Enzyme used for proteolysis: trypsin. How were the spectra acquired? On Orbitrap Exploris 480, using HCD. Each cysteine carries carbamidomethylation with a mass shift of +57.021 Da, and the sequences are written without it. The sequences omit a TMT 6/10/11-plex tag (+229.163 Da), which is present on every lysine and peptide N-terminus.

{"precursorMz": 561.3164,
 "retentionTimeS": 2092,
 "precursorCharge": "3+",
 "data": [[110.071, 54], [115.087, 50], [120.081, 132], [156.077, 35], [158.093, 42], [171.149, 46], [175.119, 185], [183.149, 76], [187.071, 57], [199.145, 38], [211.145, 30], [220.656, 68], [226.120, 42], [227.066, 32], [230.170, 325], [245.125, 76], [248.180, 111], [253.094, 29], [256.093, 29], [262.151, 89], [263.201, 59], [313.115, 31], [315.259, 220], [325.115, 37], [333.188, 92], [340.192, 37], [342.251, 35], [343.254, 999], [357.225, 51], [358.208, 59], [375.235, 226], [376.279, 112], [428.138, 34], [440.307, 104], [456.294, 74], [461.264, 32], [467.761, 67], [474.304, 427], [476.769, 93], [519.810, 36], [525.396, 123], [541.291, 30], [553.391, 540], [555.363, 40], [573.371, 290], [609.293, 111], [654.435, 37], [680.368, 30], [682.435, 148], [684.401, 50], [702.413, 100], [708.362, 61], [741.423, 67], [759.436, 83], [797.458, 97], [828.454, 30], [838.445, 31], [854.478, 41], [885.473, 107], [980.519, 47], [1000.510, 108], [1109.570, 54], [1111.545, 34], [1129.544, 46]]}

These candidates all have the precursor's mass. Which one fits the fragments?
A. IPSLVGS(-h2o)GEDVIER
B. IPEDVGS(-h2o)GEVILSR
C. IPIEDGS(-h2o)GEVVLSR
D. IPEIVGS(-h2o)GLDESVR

C fits best.

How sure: 0.85
Matched peaks: 158.093: y1-NH3 | 171.149: int. VV-CO | 175.119: y1 | 183.149: int. PI-CO | 187.071: int. GE | 199.145: int. VV | 211.145: int. PI | 230.170: cleaved tag | 245.125: y2-NH3 | 256.093: int. S(-h2o)GE | 262.151: y2 | 313.115: int. GS(-h2o)GE | 315.259: a1 | 343.254: b1 | 357.225: y3-H2O | 358.208: y3-NH3 | 375.235: y3 | 440.307: b2 | 456.294: y4-H2O | 474.304: y4 | 525.396: a3 | 553.391: b3 | 555.363: y5-H2O | 573.371: y5 | 654.435: a4 | 682.435: b4 | 684.401: y6-H2O | 702.413: y6 | 741.423: y7-H2O | 759.436: y7 | 797.458: b5 | 828.454: y8 | 854.478: b6 | 885.473: y9 | 980.519: b8 | 1000.510: y10 | 1109.570: b9 | 1111.545: y11-H2O | 1129.544: y11